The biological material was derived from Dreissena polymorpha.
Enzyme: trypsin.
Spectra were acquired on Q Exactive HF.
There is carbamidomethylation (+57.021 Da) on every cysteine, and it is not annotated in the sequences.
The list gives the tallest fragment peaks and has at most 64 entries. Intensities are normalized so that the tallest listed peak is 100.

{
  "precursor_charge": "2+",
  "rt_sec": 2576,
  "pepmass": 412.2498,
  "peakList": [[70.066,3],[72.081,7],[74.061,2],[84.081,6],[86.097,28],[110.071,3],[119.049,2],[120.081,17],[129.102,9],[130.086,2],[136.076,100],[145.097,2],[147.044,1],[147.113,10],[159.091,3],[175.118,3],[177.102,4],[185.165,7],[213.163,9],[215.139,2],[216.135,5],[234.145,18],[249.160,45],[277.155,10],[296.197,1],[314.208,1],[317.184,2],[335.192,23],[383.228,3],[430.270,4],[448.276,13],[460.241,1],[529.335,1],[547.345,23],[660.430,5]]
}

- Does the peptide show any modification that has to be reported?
  No.

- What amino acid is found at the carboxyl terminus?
  Residue: lysine (K).

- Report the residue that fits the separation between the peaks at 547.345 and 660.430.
  The interval measures 113.085 and matches leucine or isoleucine (L/I), residue mass 113.084.

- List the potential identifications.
  YLVLTSK
Reliability: almost certain

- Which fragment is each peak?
  * 72.081 = imm(V)
* 74.061 = imm(T)
* 84.081 = imm(K-NH3)
* 86.097 = imm(L/I)
* 129.102 = y1-H2O
* 130.086 = y1-NH3
* 136.076 = imm(Y)
* 147.113 = y1
* 215.139 = int(LT)
* 216.135 = y2-H2O
* 234.145 = y2
* 249.160 = a2
* 277.155 = b2
* 296.197 = int(VLT-H2O)
* 314.208 = int(VLT)
* 317.184 = y3-H2O
* 335.192 = y3
* 430.270 = y4-H2O
* 448.276 = y4
* 529.335 = y5-H2O
* 547.345 = y5
* 660.430 = y6

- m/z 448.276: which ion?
  Peak m/z 448.276 -> y4: the last 4 residues (LTSK), charge 1+.

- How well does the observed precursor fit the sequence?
  Against the calculated m/z of 412.2498, the error is -0.1 ppm.